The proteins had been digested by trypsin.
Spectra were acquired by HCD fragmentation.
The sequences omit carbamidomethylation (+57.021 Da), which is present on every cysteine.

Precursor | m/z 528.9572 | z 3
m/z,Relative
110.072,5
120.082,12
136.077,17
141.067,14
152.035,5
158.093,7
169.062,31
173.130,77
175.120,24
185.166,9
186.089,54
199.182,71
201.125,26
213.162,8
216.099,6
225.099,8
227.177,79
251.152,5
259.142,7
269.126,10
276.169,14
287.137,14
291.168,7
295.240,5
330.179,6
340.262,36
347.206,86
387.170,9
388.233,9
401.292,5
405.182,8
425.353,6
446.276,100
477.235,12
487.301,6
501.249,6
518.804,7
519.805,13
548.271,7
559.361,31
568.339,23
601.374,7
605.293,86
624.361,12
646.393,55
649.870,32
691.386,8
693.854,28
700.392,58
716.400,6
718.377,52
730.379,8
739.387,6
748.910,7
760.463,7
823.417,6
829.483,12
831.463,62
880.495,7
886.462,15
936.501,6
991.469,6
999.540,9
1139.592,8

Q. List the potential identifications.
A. ANTYVRSFSLVATR
Conf.: very strong
Alternatives: none close

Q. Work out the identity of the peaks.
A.
* 175.120 = y1+
* 276.169 = y2+
* 347.206 = y3+
* 446.276 = y4+
* 559.361 = y5+
* 646.393 = y6+
* 880.495 = y8+
* 518.804 = y9++
* 568.339 = y10++
* 649.870 = y11++
* 700.392 = y12++
* 186.089 = b2+
* 287.137 = b3+
* 1139.592 = b10+
* 330.179 = y3-NH3+
* 388.233 = y7-H2O++
* 691.386 = y12-H2O++
* 169.062 = b2-NH3+
* 269.126 = b3-H2O+
* 158.093 = a2+
* 259.142 = a3+
* 173.130 = internal-SL-CO
* 185.166 = internal-LV-CO
* 201.125 = internal-SL
* 213.162 = internal-LV
* 216.099 = internal-NT
* 120.082 = imm(F)
* 136.077 = imm(Y)

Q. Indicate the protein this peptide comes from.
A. Tropomodulin-4 (TMOD4, Q9NZQ9), residues 222 to 235.

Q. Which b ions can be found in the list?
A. b2, b3 and b10.

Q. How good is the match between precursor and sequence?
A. Against the calculated m/z of 528.9546, the error is +4.9 ppm.

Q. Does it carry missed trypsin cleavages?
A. missed=1; after R6.